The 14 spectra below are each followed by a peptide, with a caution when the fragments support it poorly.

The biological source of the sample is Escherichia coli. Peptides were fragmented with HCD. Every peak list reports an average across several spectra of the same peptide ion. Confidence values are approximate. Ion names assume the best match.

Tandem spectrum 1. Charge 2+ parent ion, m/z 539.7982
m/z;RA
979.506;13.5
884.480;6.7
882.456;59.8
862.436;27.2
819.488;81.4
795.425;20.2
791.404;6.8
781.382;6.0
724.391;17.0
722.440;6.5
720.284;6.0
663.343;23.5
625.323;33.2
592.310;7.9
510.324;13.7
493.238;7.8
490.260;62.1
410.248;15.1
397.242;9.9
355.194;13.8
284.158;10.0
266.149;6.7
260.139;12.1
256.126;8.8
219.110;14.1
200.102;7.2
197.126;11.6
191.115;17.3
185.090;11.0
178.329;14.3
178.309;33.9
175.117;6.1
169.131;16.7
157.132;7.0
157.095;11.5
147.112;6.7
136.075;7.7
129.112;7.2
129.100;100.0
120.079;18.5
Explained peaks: R immonium = 129.112; Y immonium = 136.075; a2 = 169.131; y1 = 175.117; b2 = 197.126; int. PSA = 256.126; b3-H2O = 266.149; b3 = 284.158; b4 = 355.194; y9(2+) = 490.260; y5 = 625.323; y6 = 724.391; y7 = 795.425; y8 = 882.456; y9 = 979.506
Suggested sequence: VPSAVSYTVR (99%)
Intensity explained: 38%

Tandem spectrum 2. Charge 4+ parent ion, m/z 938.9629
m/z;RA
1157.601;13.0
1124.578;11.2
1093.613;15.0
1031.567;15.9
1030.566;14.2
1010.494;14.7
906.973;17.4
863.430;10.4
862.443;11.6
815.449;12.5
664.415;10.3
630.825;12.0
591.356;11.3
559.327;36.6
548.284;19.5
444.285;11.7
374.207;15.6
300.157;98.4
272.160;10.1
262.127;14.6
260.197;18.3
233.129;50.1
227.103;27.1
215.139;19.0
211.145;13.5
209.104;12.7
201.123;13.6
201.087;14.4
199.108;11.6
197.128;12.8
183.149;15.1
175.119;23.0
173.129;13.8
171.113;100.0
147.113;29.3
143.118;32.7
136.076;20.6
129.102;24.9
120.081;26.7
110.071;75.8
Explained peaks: H immonium = 110.071; F immonium = 120.081; y1-H2O = 129.102; a2 = 143.118; y1 = 147.113; b2 = 171.113; int. LS-CO = 173.129; int. IP-CO = 183.149; int. PE-CO = 199.108; int. AE = 201.087; int. LS = 201.123; int. HA = 209.104; int. IP = 211.145; int. PE = 227.103; y2 = 260.197; a3 = 272.160; b3 = 300.157; int. LM(ox)L = 374.207; int. PELHA = 548.284; y5 = 591.356; y6-CH4SO = 664.415; y7 = 815.449; y10-CH4SO = 1093.613; y10 = 1157.601
Suggested sequence: VAEIPELHAVSEFIHFAC(cam)TSEDIN(deam)NLSHALM(ox)LK (30%); else VAEIPELHAVSEFIHFAC(cam)TSEDINN(deam)LSHALM(ox)LK (30%)

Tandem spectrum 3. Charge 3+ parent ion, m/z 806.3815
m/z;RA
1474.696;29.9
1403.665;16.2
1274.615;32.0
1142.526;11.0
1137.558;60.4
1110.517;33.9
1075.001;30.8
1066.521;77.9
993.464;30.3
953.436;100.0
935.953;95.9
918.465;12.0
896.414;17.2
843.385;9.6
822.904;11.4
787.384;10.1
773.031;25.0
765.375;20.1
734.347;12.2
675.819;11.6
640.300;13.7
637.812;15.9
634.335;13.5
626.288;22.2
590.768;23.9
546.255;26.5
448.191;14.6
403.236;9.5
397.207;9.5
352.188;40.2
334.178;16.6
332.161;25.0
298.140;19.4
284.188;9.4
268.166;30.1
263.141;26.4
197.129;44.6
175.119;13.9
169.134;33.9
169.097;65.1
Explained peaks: a2 = 169.134; y1 = 175.119; b2 = 197.129; b3 = 268.166; int. PEA = 298.140; int. PAY = 332.161; int. PEAV = 397.207; b5 = 546.255; b12(2+) = 640.300; b13(2+) = 675.819; b8 = 843.385; b11 = 1142.526
Suggested sequence: VPAYDPEAVAEHAIGMMMTLN(deam)R (90%)
Intensity explained: 22%

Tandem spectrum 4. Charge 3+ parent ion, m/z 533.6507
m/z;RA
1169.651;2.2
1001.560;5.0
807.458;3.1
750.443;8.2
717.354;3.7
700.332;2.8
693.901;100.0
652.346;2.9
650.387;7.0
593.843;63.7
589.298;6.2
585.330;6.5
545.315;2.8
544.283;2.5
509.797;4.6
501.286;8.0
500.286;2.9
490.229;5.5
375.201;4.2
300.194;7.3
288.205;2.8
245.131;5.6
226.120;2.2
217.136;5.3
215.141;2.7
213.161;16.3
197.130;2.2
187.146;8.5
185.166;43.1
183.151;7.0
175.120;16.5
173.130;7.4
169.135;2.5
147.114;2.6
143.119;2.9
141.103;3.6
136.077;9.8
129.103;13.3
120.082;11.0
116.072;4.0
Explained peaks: Y immonium = 136.077; y1 = 175.120; a2 = 185.166; b2 = 213.161; b3 = 300.194; y9-NH3(2+) = 501.286; y9(2+) = 509.797; y10(2+) = 545.315; y11-NH3(2+) = 585.330; y11(2+) = 593.843; y12(2+) = 650.387; y6 = 652.346; y13(2+) = 693.901; y14(2+) = 750.443; y9-NH3 = 1001.560; y11-NH3 = 1169.651
Suggested sequence: VISLPAPLRGSAVYR (99%)
Intensity explained: 73%

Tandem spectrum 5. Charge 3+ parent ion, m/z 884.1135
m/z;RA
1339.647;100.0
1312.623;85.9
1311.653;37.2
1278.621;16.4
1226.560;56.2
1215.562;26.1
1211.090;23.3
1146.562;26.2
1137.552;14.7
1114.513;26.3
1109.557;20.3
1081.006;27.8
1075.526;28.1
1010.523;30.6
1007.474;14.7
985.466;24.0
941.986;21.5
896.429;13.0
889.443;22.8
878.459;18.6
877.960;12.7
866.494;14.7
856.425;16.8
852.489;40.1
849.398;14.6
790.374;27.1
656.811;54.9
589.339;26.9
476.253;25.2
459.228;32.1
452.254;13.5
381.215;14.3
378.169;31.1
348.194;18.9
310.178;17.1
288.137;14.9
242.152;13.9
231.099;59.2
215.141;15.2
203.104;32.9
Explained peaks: b2 = 288.137; y6 = 790.374; y15(2+) = 877.960; y15(2+)+i = 878.459; y7 = 889.443; b8 = 896.429; y17(2+) = 941.986; y18(2+) = 1010.523; y8 = 1075.526; y9 = 1146.562; b12 = 1278.621
Suggested sequence: TWETIHGAPVGELLAWVKEDENR (90%)
Intensity explained: 21%

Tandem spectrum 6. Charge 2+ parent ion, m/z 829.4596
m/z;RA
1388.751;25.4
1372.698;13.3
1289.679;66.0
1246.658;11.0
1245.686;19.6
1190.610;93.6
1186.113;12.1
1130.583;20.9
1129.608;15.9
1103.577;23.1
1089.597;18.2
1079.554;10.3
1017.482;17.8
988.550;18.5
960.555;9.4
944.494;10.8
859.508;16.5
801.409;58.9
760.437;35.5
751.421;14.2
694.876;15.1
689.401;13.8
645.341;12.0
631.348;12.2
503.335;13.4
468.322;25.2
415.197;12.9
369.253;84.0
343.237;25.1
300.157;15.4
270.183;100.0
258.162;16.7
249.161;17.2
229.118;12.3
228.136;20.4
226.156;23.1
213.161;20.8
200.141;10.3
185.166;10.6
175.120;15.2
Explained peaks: y1 = 175.120; b2 = 229.118; b3 = 300.157; y7 = 760.437; y9 = 960.555; y10 = 1089.597; y12 = 1245.686
Suggested sequence: VEALGVESLLSQSAVR (90%)
Intensity explained: 13%

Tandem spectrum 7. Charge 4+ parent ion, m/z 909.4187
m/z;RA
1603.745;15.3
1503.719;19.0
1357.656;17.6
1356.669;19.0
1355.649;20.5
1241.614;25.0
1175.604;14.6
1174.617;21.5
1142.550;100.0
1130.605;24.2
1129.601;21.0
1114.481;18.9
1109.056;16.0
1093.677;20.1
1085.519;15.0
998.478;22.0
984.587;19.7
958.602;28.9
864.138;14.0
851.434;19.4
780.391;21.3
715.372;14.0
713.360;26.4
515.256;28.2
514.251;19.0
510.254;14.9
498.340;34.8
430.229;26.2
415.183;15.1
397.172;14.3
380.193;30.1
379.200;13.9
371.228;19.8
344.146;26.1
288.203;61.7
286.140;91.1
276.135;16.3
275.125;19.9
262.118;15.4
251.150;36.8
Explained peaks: b3 = 286.140; int. DLD = 344.146; y3 = 379.200; int. ADLD = 415.183; b5 = 514.251; y7 = 780.391; y8 = 851.434; y9 = 998.478; y10 = 1085.519; y11 = 1142.550; y12 = 1241.614; y13 = 1356.669; y13+i = 1357.656; y14 = 1503.719
Suggested sequence: VADLDPSFHDLTEADFQETFN(deam)VGSFASGKETMK (90%)
Intensity explained: 42%

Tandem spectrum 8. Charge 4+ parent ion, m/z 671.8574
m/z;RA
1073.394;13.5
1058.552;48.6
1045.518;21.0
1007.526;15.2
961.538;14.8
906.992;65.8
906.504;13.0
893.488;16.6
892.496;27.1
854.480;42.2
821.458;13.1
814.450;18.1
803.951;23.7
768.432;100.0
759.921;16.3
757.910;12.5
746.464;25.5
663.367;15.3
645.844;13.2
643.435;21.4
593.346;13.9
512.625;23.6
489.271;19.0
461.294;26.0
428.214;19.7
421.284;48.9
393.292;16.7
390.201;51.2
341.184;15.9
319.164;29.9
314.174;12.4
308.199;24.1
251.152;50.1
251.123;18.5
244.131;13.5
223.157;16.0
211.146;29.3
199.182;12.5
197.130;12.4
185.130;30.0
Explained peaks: y5 = 593.346; y13(2+) = 757.910; y14(2+) = 814.450; y7 = 821.458; y8 = 892.496; y8+i = 893.488; y16(2+) = 906.992; y9 = 1007.526
Suggested sequence: VMEPSKTVGQLLKEHN(deam)AEVTGFIR (90%)
Intensity explained: 18%

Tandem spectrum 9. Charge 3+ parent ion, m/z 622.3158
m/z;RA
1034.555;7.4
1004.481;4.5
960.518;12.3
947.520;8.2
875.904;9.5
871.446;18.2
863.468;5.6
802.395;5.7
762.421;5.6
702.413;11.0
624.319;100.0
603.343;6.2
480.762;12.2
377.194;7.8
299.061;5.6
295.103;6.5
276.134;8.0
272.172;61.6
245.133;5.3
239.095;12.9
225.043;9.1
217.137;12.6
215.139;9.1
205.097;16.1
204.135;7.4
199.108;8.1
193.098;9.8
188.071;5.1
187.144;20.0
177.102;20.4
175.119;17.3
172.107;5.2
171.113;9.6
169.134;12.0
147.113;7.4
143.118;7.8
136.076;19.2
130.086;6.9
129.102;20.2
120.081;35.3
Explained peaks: y1-H2O = 129.102; y1-NH3 = 130.086; y1 = 147.113; y2 = 204.135; y10(2+) = 480.762; y8 = 762.421; y9 = 863.468; y10 = 960.518
Suggested sequence: VDAGMKVGM(ox)PTMAVTGVGK (55%); else VDAGM(ox)KVGMPTMAVTGVGK (30%)

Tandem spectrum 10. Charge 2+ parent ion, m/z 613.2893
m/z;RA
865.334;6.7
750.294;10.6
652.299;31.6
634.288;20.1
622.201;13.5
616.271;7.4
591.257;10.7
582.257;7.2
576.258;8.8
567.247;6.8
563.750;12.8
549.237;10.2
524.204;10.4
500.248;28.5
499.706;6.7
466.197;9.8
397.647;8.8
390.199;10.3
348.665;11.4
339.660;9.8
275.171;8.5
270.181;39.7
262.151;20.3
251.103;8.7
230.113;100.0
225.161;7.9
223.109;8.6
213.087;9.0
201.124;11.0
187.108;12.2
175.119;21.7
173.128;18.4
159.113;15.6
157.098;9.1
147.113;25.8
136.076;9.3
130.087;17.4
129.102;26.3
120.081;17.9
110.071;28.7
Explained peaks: y1-H2O = 129.102; y1-NH3 = 130.087; y1 = 147.113; a2 = 159.113; b2 = 187.108; y10(2+) = 563.750; y5-NH3 = 582.257; b8 = 865.334
Suggested sequence: VSLDDPEALTK, carrying a potassium ion in place of a proton (+37.956 Da) at an undetermined site (99%)

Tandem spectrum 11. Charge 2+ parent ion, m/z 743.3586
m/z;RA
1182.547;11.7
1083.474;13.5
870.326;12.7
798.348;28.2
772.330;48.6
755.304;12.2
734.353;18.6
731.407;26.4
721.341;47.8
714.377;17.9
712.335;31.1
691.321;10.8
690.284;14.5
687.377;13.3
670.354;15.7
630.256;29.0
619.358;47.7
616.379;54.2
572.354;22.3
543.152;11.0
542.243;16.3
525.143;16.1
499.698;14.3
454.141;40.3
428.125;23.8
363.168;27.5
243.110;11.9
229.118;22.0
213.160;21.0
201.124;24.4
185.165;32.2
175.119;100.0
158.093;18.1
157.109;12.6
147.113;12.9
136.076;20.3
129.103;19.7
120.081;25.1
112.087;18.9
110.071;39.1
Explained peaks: R-NH3 immonium = 112.087; F immonium = 120.081; y1-H2O = 157.109; y1-NH3 = 158.093; y1 = 175.119; a2 = 185.165; b2 = 213.160; y6 = 616.379; y7-NH3 = 714.377; y7 = 731.407; precursor-H2O(2+) = 734.353
Suggested sequence: VLNQFDDAGIVTR, carrying a potassium ion in place of a proton (+37.956 Da) at an undetermined site (90%)

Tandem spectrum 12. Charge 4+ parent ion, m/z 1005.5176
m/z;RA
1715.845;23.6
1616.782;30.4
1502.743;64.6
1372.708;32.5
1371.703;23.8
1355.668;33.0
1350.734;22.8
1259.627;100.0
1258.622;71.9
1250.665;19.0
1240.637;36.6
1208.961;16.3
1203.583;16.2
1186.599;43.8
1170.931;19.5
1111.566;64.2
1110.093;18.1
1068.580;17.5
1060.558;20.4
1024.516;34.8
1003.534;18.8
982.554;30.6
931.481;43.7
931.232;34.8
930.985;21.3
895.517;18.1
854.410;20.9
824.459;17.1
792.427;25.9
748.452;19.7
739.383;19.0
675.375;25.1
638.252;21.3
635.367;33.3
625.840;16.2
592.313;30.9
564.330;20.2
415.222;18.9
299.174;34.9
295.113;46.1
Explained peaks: b4 = 299.174; y4 = 564.330; y5 = 635.367; y6 = 748.452; b16(2+) = 824.459; y7 = 895.517; y8 = 982.554; y30(3+) = 1170.931; y20(2+) = 1186.599; y10 = 1240.637; b24-NH3(2+) = 1250.665; y11 = 1355.668; y12 = 1502.743; y14 = 1715.845
Suggested sequence: VGAAPLAAFSQIRHEVPMLSLDNVFDEESFLAFNKR (90%)
Intensity explained: 34%

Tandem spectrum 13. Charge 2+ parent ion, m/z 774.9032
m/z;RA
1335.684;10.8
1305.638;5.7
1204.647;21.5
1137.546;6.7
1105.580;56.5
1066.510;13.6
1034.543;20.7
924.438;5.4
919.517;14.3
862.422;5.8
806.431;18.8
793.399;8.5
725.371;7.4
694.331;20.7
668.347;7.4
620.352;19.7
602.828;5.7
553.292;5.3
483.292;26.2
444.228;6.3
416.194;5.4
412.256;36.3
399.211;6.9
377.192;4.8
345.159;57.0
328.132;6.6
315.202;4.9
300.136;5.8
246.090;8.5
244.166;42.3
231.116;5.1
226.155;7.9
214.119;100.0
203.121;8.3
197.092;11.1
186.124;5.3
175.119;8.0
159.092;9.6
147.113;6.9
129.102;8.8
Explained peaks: y1-H2O = 129.102; y1 = 147.113; W immonium = 159.092; a2 = 186.124; b2-NH3 = 197.092; int. MV-CO = 203.121; b2 = 214.119; y2-H2O = 226.155; int. MV = 231.116; y2 = 244.166; int. NM = 246.090; y3 = 315.202; b3-NH3 = 328.132; b3 = 345.159; int. HAPA = 377.192; y4 = 412.256; int. NMVA = 416.194; b4 = 444.228; y5 = 483.292; y10(2+) = 553.292; y11(2+) = 602.828; y6 = 620.352; y12(2+) = 668.347; y13(2+) = 725.371; y7 = 806.431; y8 = 919.517; y9 = 1034.543; b9 = 1066.510; y10 = 1105.580; b10 = 1137.546; y11 = 1204.647; b12 = 1305.638; y12 = 1335.684
Suggested sequence: VNMVADLWHAPAPK (99%)
Intensity explained: 90%

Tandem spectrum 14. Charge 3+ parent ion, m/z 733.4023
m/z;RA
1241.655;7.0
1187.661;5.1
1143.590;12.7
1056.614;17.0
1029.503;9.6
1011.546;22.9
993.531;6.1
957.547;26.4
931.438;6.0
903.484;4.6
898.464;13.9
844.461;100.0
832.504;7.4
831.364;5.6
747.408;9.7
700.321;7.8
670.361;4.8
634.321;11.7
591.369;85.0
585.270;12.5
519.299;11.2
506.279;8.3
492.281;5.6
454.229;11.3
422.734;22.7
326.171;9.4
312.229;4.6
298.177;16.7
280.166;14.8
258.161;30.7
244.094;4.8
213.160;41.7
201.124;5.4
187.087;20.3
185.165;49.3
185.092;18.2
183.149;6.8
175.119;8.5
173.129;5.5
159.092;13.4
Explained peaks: a2 = 185.165; b2 = 213.160; int. DQ = 244.094; b3 = 312.229; int. PLD = 326.171; y7(2+) = 422.734; int. PLDQ = 454.229; b10(2+) = 506.279; y4 = 519.299; int. PLDQM = 585.270; y5 = 634.321; y6 = 747.408; y7 = 844.461; b9 = 898.464; y8 = 957.547; y18(2+) = 993.531; b10 = 1011.546; y9 = 1056.614; y10 = 1187.661; b12 = 1241.655
Suggested sequence: VLVN(deam)DKGGNLMVLPLDQMLK (55%); else VLVNDKGGN(deam)LMVLPLDQMLK (40%)